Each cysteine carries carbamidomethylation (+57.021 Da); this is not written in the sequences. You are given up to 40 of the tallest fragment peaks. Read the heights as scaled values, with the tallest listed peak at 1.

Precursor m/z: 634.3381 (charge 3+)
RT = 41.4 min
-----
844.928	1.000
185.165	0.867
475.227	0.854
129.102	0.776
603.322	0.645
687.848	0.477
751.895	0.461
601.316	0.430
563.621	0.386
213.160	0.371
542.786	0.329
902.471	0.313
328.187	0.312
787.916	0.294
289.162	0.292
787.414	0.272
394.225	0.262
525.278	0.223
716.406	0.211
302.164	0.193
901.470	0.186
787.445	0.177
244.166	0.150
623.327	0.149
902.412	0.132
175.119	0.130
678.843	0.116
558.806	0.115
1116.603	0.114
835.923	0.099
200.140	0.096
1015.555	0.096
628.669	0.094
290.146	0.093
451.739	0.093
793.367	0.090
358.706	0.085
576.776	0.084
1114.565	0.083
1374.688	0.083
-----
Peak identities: y1 +R at 175.12 | y2 +N at 289.16 | y4 +GE at 475.23 | y5 +K at 603.32 | y5^2+ at 302.16 | y6 +L at 716.41 | y6^2+ at 358.71 | y7 +A at 787.45 | y7^2+ at 394.23 | y8 +D at 902.47 | y8^2+ at 451.74 | y9 +L at 1015.56 | y10 +T at 1116.60 | y10^2+ at 558.81 | y11^2+ +E at 623.33 | y12 +E at 1374.69 | y12^2+ at 687.85 | y13^2+ +K at 751.90 | y14^2+ +A at 787.41 | y14^3+ at 525.28 | y15^2+ +D at 844.93 | y15^3+ at 563.62 | y16^2+ +L at 901.47 | y16^3+ at 601.32 | b2 +VL at 213.16 | b3 +D at 328.19 | b10 at 1114.57 | y12-18^2+ at 678.84 | y15-18^2+ at 835.92 | a2 at 185.17 | precursor-17^3+ at 628.67 | int. AK at 200.14 | y14^2+ iso1 at 787.92
Assignment: VLDAKEETLDALKGENR, very strong
Mods: none
Error: +1.2 ppm
Matched intensity: 85%
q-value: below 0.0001
Source protein: DUF3972 domain-containing protein (SMUL_2297, A0AA86AMH4)
Protein positions: 89-105
Observed mass: 1899.992 Da

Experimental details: Species listed for the study: Sulfurospirillum multivorans and Sulfurospirillum cavolei NBRC 109482. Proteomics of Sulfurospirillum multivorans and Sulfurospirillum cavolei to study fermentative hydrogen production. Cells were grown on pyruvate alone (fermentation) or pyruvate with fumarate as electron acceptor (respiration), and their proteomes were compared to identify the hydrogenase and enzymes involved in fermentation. Experimental condition: material: cells; extract: crude extract, short SDS gel cleanup. Digestion protease: trypsin. These are HCD spectra acquired on Orbitrap Fusion.